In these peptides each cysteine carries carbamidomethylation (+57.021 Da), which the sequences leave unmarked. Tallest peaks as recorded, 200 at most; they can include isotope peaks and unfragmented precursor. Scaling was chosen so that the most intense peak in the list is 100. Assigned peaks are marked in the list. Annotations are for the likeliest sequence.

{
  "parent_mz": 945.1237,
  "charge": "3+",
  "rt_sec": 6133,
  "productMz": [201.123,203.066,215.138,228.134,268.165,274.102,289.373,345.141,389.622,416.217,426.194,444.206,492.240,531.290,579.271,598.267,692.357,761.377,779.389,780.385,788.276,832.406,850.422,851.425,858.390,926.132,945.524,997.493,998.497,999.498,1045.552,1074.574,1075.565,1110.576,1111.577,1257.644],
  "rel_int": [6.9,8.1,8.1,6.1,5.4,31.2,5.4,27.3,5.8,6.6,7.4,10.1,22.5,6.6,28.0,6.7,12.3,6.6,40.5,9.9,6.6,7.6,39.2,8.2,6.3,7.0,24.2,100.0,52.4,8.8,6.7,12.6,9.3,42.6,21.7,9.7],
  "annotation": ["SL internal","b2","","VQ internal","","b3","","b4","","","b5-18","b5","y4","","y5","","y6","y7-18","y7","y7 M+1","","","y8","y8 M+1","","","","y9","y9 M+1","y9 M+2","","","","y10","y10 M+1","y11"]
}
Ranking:
1. SDAAVQFIDSALEDNFIFASLSSTER (confidence 99%)
Molecular formula: C124H189N31O45
Calculated mass: 2832.3454 Da
Precursor error: +1.4 ppm
Share of listed intensity explained: 80%
Species: Phaeodactylum tricornutum
Observed mass: 2832.349 Da
Residues whose order the peaks leave open: S1-D2, Q6-N15, S23-R26

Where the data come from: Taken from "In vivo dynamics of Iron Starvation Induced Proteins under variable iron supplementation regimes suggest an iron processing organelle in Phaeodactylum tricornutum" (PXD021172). The material is from Phaeodactylum tricornutum. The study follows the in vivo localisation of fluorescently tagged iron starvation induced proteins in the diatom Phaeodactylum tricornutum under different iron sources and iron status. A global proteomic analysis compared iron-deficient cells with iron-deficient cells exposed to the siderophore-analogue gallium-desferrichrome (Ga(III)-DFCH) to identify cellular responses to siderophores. Sample details: material: cells. Protease used: trypsin. Analysis was carried out on Q Exactive Plus.